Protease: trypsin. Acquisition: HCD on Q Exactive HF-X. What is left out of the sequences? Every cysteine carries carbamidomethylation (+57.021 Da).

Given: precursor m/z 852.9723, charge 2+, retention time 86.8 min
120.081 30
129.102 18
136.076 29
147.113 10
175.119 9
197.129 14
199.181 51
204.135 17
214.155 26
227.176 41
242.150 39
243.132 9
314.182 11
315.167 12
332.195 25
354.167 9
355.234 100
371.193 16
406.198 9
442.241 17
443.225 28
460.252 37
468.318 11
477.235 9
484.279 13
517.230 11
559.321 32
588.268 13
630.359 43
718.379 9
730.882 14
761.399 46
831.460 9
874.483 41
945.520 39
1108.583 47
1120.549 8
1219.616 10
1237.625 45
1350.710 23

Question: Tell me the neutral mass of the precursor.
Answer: M = (m/z − 1.00728) × 2 = 1703.930 Da.

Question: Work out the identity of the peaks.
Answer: 147.113 [y1]; 204.135 [y2]; 332.195 [y3]; 460.252 [y4]; 559.321 [y5]; 630.359 [y6]; 761.399 [y7]; 874.483 [y8]; 945.520 [y9]; 1108.583 [y10]; 1237.625 [y11]; 1350.710 [y12]; 227.176 [b2]; 355.234 [b3]; 468.318 [b4]; 831.460 [b7]; 129.102 [y1-H2O]; 314.182 [y3-H2O]; 315.167 [y3-NH3]; 442.241 [y4-H2O]; 443.225 [y4-NH3]; 1219.616 [y11-H2O]; 730.882 [y13-H2O²⁺]; 199.181 [a2]; 214.155 [internal LQ-CO]; 242.150 [internal LQ]; 243.132 [internal IE]; 371.193 [internal QIE]; 406.198 [internal IEY]; 477.235 [internal IEYA]; 484.279 [internal LQIE]; 136.076 [imm Y]

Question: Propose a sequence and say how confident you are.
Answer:
1) LLQIEYALMAVQQGK (99%)

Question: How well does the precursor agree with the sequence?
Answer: The computed m/z is 852.9713; the error is therefore +1.2 ppm.

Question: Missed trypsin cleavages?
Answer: Zero missed sites.

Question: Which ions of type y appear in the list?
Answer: y1, y2, y3, y4, y5, y6, y7, y8, y9, y10, y11 and y12.